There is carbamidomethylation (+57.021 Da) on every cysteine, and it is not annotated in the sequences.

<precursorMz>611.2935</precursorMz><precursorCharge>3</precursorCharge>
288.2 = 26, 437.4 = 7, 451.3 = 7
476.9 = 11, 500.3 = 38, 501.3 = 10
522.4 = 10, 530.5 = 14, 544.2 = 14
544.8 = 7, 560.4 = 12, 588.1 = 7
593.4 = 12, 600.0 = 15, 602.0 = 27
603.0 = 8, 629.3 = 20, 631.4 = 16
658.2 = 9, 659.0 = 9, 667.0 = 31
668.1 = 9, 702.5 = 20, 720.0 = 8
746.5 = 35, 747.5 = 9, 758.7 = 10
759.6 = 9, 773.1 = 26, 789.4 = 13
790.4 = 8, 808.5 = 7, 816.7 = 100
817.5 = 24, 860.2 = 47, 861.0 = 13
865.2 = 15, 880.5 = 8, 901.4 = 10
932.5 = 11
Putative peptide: LSN[+0.9840]ISHLNYCEPDLR
Certainty: moderate, 65%
Runners-up: LSNISHLN[+0.9840]YCEPDLR, very weak, 30%
Same sequence; the site is what is uncertain.
Source protein: N-acetyllactosaminide beta-1,3-N-acetylglucosaminyltransferase 2 (B3GNT2, Q9NY97); Position in protein: 87-101; Species: Homo sapiens
What each peak is, taking the likeliest candidate:
288.2 = 26 y(2)+, 437.4 = 7 unknown, 451.3 = 7 unknown
476.9 = 11 y(7)++, 500.3 = 38 y(4)+, 501.3 = 10 y(4)+ M+1
522.4 = 10 b(9)++, 530.5 = 14 unknown, 544.2 = 14 unknown
544.8 = 7 y(13)+++, 560.4 = 12 unknown, 588.1 = 7 unknown
593.4 = 12 b(10)-H2O++, 600.0 = 15 unknown, 602.0 = 27 unknown
603.0 = 8 unknown, 629.3 = 20 y(5)+, 631.4 = 16 unknown
658.2 = 9 unknown, 659.0 = 9 y(10)++, 667.0 = 31 b(11)++
668.1 = 9 unknown, 702.5 = 20 y(11)++, 720.0 = 8 unknown
746.5 = 35 unknown, 747.5 = 9 unknown, 758.7 = 10 y(12)++
759.6 = 9 unknown, 773.1 = 26 b(13)++, 789.4 = 13 y(6)+
790.4 = 8 y(6)+ M+1, 808.5 = 7 unknown, 816.7 = 100 y(13)++
817.5 = 24 unknown, 860.2 = 47 y(14)++, 861.0 = 13 unknown
865.2 = 15 unknown, 880.5 = 8 b(8)+, 901.4 = 10 unknown
932.5 = 11 unknown

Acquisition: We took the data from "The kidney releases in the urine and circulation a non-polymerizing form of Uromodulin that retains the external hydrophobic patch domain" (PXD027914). Source species: Homo sapiens. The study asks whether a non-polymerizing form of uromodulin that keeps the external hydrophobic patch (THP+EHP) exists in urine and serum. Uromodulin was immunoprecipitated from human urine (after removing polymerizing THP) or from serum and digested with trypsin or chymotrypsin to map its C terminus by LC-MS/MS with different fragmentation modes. Conditions of this sample: method: Orbitrap Fusion Lumos, trypsin digest, CID. The sample was digested using trypsin. Note that fragmentation was by CID. Fragment masses are of low resolution, good to about 0.5 m/z.